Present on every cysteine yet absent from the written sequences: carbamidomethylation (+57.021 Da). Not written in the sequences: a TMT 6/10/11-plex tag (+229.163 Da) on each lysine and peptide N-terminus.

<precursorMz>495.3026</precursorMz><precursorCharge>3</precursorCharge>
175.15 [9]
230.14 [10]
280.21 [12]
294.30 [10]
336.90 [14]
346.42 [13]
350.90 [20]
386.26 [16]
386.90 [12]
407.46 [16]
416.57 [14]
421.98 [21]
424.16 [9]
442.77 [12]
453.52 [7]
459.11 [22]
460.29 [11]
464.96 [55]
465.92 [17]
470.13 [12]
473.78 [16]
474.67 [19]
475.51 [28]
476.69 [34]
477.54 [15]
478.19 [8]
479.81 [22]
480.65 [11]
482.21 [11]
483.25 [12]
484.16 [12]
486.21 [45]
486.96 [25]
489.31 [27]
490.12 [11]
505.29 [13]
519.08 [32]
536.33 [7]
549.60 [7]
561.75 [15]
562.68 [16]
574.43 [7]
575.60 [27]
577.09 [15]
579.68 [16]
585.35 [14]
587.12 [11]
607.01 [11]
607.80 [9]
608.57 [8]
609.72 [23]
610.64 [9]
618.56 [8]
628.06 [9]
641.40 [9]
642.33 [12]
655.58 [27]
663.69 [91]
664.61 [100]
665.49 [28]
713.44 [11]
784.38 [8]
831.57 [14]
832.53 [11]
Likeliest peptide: KIAAHGLCR [99%]
Modifications: only the fixed ones
Chemical formula: C59[13C]8H116N18[15N]2O15S
Theoretical neutral mass: 1482.8859 Da
Matched intensity: 15%
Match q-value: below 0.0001
Protein: Protein FAM91A1 (FAM91A1, Q658Y4)
Location: 743-751
Taxon: Homo sapiens
Measured neutral mass: 1482.886 Da
Peaks accounted for:
mz,ion
519.08,b6^2
655.58,b8^2
575.60,b7^2
421.98,b4^2
350.90,b2^2
505.29,y4
642.33,y5
713.44,y6
175.15,y1
784.38,y7

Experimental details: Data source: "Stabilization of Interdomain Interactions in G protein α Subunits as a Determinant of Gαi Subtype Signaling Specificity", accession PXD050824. The sample is from Homo sapiens. Enzymatic digestion was performed using trypsin. Instrument used: Orbitrap Fusion. Fragmentation used: CID. MS2 resolution: low (0.5 m/z tolerance).